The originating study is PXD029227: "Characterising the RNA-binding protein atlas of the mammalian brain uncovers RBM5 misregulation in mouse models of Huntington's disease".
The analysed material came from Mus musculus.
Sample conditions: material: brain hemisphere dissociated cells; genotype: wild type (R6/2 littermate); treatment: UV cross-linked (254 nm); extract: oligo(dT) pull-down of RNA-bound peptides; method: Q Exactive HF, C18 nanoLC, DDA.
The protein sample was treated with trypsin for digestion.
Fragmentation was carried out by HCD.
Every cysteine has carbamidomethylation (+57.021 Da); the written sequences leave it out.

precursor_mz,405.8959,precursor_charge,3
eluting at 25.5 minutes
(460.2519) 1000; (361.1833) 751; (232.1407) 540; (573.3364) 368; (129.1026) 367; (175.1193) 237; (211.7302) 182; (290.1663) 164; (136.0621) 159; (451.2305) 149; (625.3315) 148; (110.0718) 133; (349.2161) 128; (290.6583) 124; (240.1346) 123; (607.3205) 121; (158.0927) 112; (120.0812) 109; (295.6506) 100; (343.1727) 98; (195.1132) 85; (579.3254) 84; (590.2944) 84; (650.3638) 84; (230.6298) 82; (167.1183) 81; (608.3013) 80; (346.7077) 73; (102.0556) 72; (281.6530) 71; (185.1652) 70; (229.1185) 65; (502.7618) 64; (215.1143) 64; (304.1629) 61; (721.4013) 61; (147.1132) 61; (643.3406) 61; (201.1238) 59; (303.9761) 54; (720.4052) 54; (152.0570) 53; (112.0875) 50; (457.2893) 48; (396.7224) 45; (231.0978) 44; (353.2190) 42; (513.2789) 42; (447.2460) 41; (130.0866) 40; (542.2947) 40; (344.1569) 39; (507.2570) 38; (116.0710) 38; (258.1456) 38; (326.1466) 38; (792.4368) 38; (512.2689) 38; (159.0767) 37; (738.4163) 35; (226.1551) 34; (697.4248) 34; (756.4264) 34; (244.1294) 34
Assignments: 175.12 -> y1+, 232.14 -> y2+, 361.18 -> y3+, 460.25 -> y4+, 230.63 -> y4++, 573.34 -> y5+, 258.15 -> b2+, 542.29 -> b5+, 643.34 -> b6+, 756.43 -> b7+, 158.09 -> y1-NH3+, 215.11 -> y2-NH3+, 343.17 -> y3-H2O+, 344.16 -> y3-NH3+, 240.13 -> b2-H2O+, 353.22 -> b3-H2O+, 625.33 -> b6-H2O+, 738.42 -> b7-H2O+, 102.06 -> a1+, 159.08 -> int GT, 201.12 -> int VE-CO, 229.12 -> int VE, 112.09 -> imm(R-NH3)
Best hit: EKLNGTIVEGR
Match confidence: 99%
Mods: none | Explained intensity: 55% | Bond coverage: 7 of 10 | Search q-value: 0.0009 | From protein: RNA binding protein fox-1 homolog 3 (Rbfox3, Q8BIF2) | Residues: 156-166 | Measured neutral mass: 1214.666 Da